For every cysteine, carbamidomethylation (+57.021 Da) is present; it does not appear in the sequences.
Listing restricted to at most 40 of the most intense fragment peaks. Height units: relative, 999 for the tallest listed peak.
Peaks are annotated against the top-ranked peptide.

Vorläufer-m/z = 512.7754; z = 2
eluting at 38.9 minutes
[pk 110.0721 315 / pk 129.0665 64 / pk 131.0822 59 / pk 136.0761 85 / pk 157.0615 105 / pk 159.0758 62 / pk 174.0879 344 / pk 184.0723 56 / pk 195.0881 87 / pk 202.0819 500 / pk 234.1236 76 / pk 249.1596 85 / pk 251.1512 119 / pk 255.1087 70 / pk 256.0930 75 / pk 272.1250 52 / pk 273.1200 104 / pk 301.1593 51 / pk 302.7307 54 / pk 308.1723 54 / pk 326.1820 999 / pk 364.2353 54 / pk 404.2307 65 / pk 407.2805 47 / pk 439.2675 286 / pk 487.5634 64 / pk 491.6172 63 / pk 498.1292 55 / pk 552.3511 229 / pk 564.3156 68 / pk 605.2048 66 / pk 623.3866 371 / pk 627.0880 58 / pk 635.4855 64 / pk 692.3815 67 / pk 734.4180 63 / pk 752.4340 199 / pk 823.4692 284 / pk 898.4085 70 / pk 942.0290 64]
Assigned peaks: {"immonium H": 110.0721, "int(SA-CO)": 131.0822, "int(SA)": 159.0758, "a2": 174.0879, "b2-H2O": 184.0723, "int(HG)": 195.0881, "b2": 202.0819, "int(IH)": 251.1512, "b3-H2O": 255.1087, "b3-NH3": 256.0930, "int(AEA)": 272.1250, "b3": 273.1200, "y3-H2O": 308.1723, "y3": 326.1820, "int(IIH)": 364.2353, "y4": 439.2675, "y5": 552.3511, "y6": 623.3866, "y7-H2O": 734.4180, "y7": 752.4340, "y8": 823.4692}
Putative peptide: NSAEAIIHGL
Probability: 99%
Modified residues: none; Bonds covered: 6 of 9; Protein match: Telomeric repeat-binding factor 1 (TERF1, P54274); Location: 103-112; Species: Homo sapiens; Observed mass: 1023.536 Da

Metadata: The sample analysed here came from Homo sapiens. MS/MS fragmentation: HCD.